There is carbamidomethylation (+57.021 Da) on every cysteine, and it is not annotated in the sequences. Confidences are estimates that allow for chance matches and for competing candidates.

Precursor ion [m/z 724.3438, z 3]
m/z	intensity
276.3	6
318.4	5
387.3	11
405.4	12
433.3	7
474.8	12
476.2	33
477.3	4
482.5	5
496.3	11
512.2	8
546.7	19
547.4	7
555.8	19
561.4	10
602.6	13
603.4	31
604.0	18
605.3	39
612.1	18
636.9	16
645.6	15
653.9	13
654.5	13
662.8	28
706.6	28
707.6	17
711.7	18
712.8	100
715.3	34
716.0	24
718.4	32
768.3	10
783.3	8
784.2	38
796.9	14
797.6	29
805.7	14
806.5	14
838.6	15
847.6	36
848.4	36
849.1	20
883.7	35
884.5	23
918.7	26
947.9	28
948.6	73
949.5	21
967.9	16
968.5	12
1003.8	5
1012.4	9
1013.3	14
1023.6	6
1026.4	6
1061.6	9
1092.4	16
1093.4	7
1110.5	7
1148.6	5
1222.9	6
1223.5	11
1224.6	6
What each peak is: y2 at 276.3 | b3 at 318.4 | b4 at 433.3 | y8^2+ at 474.8 | y4 at 476.2 | y4 13C at 477.3 | b9^2+ at 512.2 | b10^2+ at 555.8 | b5 at 561.4 | b11-18^2+ at 603.4 | y5 at 605.3 | b12-18^2+ at 653.9 | b12^2+ at 662.8 | y6 at 718.4 | b14^2+ at 784.2 | y14-18^2+ at 796.9 | y7 at 847.6 | b15^2+ at 848.4 | b16^2+ at 883.7 | b17^2+ or y8 at 948.6 | b18^2+ at 1013.3 | b9 at 1023.6 | y9 at 1061.6 | b10 at 1110.5 | y10 at 1148.6 | b11 at 1223.5 | b11 13C at 1224.6
ID: FAVDQYGNQSLTELEAEEK
Confidence: confident
PTMs: none | Calculated mass: 2170.0066 Da | Error: +1.4 ppm | Backbone bonds with an ion: 13 of 18 | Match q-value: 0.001 | Protein: Protein translocase subunit SecA (secA, B1XL02) | Residues the ladder does not order: F1-V3, Y6-Q9

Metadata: Species listed for the study: Synechococcus sp. and Picosynechococcus sp. PCC 7002. APEX2 proximity labelling was used to map the thylakoid lumen proteome of the cyanobacterium Synechococcus sp. PCC 7002. Biotinylated proteins from cells expressing lumen-targeted PsbU-APEX2 were compared with those from cells expressing cytoplasmic GFP-APEX2 (two independent samples each) by label-free proteomics. Conditions of this sample: strain: PCC 7002; material: cells; medium: A+ medium, 37 °C, continuous light; treatment: biotin-phenol 2.5 mM 30 min then H2O2 10 mM 1 min (APEX2 labelling); extract: streptavidin enrichment of biotinylated proteins, on-bead trypsin digest. Cleavage enzyme: trypsin. The instrument was Q Exactive HF-X. Low-resolution MS/MS; allow 0.5 m/z on fragment masses.